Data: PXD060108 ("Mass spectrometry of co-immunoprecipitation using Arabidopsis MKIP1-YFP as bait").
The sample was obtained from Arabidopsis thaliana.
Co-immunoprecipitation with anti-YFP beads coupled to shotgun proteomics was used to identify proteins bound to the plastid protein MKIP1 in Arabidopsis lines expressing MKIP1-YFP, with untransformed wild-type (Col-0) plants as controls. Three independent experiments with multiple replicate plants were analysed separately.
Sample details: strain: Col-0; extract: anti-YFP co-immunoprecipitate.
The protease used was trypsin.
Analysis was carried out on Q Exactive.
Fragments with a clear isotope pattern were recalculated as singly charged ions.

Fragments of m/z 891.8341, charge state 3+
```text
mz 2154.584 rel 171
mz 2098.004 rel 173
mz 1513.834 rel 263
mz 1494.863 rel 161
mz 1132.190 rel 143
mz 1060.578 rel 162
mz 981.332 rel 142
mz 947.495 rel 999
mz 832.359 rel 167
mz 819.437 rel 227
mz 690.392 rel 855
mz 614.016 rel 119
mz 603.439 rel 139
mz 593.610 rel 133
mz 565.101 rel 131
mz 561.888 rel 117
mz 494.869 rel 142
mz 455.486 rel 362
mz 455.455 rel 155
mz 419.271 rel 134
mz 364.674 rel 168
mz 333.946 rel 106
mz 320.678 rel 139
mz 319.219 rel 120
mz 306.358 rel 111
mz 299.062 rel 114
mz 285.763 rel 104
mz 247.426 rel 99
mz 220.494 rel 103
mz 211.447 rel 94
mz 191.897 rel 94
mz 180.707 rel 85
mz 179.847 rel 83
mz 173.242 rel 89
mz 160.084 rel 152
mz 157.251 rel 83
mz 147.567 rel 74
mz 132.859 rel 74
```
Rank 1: ISLFINSVTSVPLELIQEPLASFR
Certainty: 60%
Measured neutral mass: 2672.480 Da
Peak identities: 947.495 = y8; 690.392 = y6; 819.437 = y7; 1060.578 = y9